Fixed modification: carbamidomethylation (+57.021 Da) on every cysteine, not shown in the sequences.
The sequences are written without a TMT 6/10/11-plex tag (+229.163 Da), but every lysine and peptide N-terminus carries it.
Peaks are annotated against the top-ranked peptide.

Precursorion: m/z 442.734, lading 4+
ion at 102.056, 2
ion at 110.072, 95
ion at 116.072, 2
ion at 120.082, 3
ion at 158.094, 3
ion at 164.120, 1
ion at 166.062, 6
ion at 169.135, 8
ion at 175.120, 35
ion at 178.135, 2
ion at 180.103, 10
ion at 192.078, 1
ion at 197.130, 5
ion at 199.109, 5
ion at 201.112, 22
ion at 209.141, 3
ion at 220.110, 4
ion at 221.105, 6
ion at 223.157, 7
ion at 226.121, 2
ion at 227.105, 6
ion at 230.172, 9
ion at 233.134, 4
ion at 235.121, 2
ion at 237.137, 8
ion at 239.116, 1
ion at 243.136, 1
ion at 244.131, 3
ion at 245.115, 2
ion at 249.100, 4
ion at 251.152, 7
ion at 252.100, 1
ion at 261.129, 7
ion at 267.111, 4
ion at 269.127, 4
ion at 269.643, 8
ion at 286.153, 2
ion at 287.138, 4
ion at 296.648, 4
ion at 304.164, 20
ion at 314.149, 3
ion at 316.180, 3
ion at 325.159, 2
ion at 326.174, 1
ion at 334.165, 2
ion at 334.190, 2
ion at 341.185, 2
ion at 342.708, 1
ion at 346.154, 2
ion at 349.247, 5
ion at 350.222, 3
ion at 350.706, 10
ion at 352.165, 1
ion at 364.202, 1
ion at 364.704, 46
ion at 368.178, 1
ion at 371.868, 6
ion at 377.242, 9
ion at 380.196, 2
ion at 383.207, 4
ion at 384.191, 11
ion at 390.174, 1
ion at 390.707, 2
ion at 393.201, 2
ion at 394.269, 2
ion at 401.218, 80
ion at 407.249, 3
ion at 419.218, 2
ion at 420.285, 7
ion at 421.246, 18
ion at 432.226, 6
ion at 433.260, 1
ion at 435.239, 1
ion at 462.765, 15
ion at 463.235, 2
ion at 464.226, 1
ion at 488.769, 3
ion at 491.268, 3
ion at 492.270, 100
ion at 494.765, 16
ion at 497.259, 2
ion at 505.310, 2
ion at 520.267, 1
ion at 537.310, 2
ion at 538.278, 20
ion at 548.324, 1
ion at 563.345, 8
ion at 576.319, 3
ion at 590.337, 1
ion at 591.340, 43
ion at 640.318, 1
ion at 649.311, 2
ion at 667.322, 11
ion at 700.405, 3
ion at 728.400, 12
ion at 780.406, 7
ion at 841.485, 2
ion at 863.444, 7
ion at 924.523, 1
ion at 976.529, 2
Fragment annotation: immonium E (102.056), immonium H (110.072), immonium F (120.082), y_1-NH3 (158.094), y_1 (175.120), internal PE-CO (199.109), y_3^2 (201.112), internal VH-CO (209.141), internal HL-CO (223.157), internal PE (227.105), cleaved tag (230.172), internal HP (235.121), internal VH (237.137), internal EH-CO (239.116), internal IE (243.136), internal EH-H2O (249.100), internal HL (251.152), y_4-NH3^2 (261.129), internal EH (267.111), y_4^2 (269.643), y_2-H2O (286.153), y_2-NH3 (287.138), y_2 (304.164), y_5-H2O^2 (325.159), y_5^2 (334.165), a_1 (349.247), internal VHL (350.222), internal DVH (352.165), b_4^2 (364.704), b_1 (377.242), internal IEH (380.196), y_3-H2O (383.207), y_3-NH3 (384.191), internal M(+15.99)IE (390.174), y_6^2 (390.707), y_9^3 (393.201), y_3 (401.218), b_5^2 (421.246), y_7-CH4SO^2 (432.226), y_7^2 (464.226), b_2 (492.270), b_6^2 (494.765), internal VHLM(+15.99) (497.259), y_4-H2O (520.267), y_4 (538.278), a_3 (563.345), b_3 (591.340), y_5-H2O (649.311), y_5 (667.322), a_4 (700.405), b_4 (728.400), y_6 (780.406), b_5 (841.485), y_7-CH4SO (863.444), b_6-CH4SO (924.523), y_8-CH4SO (976.529)
Assignment: FDVHLM(+15.99)IEHPER
Confidence: secure, 99%
Mods: oxidation on M6 | Elemental formula: C76[13C]4H123N20[15N]O22S | Explained intensity: 83% | Backbone bonds with an ion: 11 of 11 | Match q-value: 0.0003 | Protein match: Ribulose-phosphate 3-epimerase (rpe, B8FS70) | Organism: Desulfitobacterium hafniense | Precursor neutral mass: 1766.907 Da

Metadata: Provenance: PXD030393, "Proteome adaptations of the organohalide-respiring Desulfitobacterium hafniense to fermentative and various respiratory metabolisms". The sample was prepared from Desulfitobacterium hafniense DCB-2. Enzyme used for proteolysis: trypsin. MS instrument: Orbitrap Fusion Lumos | fragmentation: HCD.